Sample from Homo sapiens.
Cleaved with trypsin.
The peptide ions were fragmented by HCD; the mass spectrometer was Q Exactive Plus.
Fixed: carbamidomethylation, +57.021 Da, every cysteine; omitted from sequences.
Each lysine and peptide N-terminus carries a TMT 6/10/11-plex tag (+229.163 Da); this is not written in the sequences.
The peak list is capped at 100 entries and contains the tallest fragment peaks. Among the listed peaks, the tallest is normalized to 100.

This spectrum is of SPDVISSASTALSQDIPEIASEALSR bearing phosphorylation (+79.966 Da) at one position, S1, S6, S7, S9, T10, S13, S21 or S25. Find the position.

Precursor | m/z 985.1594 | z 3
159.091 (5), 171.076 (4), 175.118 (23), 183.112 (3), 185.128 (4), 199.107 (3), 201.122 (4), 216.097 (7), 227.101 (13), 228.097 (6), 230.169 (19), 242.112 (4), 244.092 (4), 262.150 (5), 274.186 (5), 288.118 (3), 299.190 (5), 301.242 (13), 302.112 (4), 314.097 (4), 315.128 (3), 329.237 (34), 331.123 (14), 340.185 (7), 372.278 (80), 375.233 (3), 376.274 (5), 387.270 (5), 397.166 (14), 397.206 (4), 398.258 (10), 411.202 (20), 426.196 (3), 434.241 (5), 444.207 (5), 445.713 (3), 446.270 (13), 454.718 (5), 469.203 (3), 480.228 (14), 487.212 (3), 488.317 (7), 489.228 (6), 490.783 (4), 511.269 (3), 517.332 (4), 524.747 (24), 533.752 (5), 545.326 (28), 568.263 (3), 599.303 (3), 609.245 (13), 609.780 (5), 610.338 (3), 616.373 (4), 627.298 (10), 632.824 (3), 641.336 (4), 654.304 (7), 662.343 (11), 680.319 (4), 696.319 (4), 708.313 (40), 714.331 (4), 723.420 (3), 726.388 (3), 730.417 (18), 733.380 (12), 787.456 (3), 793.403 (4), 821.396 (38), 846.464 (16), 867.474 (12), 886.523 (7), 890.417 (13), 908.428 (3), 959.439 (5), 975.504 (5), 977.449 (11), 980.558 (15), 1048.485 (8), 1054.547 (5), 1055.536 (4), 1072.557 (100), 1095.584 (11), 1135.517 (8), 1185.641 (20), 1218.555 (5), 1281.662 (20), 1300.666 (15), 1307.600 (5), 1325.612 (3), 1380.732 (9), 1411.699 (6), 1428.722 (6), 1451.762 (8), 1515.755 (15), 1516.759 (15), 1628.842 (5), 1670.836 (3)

Fits S1, not S6: b1 at 397.166, b4 at 708.313 and b5 at 821.396. b1 at 397.166, b4 at 708.313 and b5 at 821.396 will fit S1 but will not fit S7. The site that agrees with b1 at 397.166, b4 at 708.313 and b5 at 821.396 is S1 and not S9. The location is S1: S[Phospho]PDVISSASTALSQDIPEIASEALSR.

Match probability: 99%
Fragment annotation: 175.118 is y1; 183.112 is int IS-H2O; 185.128 is int AL; 199.107 is int PE-CO; 201.122 is int IS; 216.097 is int SQ; 227.101 is int PE; 230.169 is intact tag; 244.092 is int QD; 262.150 is y2; 288.118 is int ASE; 331.123 is int SQD; 340.185 is int IPE; 375.233 is y3; 397.166 is b1; 444.207 is int LSQD; 446.270 is y4; 511.269 is b3-H3PO4; 599.303 is int PDVISS; 609.245 is b3; 610.338 is b4-H3PO4; 627.298 is int PEIASE; 662.343 is y6; 680.319 is a4; 708.313 is b4; 723.420 is b5-H3PO4; 733.380 is y7; 793.403 is a5; 821.396 is b5; 846.464 is y8; 890.417 is b6-H2O; 908.428 is b6; 975.504 is y9; 977.449 is b7-H2O; 1048.485 is b8-H2O; 1054.547 is y10-H2O; 1055.536 is y10-NH3; 1072.557 is y10; 1135.517 is b9-H2O; 1185.641 is y11; 1300.666 is y12; 1307.600 is b11-H2O; 1325.612 is b11; 1411.699 is y13-NH3; 1428.722 is y13; 1515.755 is y14; 1516.759 is y14 M+1; 1628.842 is y15; 1670.836 is b15-H3PO4